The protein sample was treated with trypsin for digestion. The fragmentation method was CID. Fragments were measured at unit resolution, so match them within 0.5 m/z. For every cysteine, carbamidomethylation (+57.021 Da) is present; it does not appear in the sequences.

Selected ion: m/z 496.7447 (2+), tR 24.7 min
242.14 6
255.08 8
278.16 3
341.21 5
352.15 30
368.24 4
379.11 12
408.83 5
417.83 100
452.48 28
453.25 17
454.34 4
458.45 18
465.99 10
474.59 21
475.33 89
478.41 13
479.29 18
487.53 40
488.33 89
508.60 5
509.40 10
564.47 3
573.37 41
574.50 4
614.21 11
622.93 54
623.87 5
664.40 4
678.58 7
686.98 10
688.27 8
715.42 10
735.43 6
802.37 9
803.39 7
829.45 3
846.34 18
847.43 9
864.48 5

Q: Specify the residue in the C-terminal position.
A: Lysine (K)

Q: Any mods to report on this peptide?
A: Yes. What should be reported: carbamylation on the N-terminus.

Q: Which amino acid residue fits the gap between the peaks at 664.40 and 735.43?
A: The two peaks differ by 71.03; this matches alanine (A), residue mass 71.04.

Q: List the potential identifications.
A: (carb)-DVARETMK
Conf.: 0.85

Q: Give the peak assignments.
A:
y7²⁺ 417.83
precursor-H2O²⁺ 487.53
b7 846.34
y3 379.11
b5 614.21
b6 715.42
b7 13C 847.43
y6 735.43
y6²⁺ 368.24
y5 664.40
b7-NH3 829.45
y2 278.16

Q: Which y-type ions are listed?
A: y2, y3, y5, y6 and y7.